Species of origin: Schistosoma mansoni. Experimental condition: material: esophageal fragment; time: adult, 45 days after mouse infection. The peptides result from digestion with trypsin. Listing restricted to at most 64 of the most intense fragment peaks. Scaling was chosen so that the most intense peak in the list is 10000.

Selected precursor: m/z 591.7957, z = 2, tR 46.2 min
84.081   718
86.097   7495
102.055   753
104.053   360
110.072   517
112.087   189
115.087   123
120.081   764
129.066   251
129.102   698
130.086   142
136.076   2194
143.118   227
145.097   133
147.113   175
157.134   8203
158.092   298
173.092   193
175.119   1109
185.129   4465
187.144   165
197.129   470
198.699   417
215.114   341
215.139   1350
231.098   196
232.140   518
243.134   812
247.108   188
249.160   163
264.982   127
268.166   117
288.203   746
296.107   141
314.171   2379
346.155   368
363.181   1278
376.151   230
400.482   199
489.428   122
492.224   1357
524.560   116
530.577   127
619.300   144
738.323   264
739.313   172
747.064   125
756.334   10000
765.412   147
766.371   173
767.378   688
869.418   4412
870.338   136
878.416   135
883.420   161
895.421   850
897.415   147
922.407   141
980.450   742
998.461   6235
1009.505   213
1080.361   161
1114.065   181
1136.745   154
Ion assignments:
- y1 +R, 175.119
- y2 +G, 232.140
- y3 +M, 363.181
- y4 +E, 492.224
- y6 +YT, 756.334
- y7 +I, 869.418
- y8 +E, 998.461
- b2 +AI, 185.129
- b3 +E, 314.171
- y1-NH3, 158.092
- y2-NH3, 215.114
- y3-NH3, 346.155
- y6-H2O, 738.323
- y6-NH3, 739.313
- y8-H2O, 980.450
- a2, 157.134
- IE-CO internal, 215.139
- TE internal, 231.098
- IE internal, 243.134
- imm L/I, 86.097
- imm E, 102.055
- imm M, 104.053
- imm R-NH3, 112.087
- imm Y, 136.076
First choice: AIEIYTEMGR (0.99)
Modifications: none
Protein's organism: Schistosoma mansoni
Precursor neutral mass: 1181.577 Da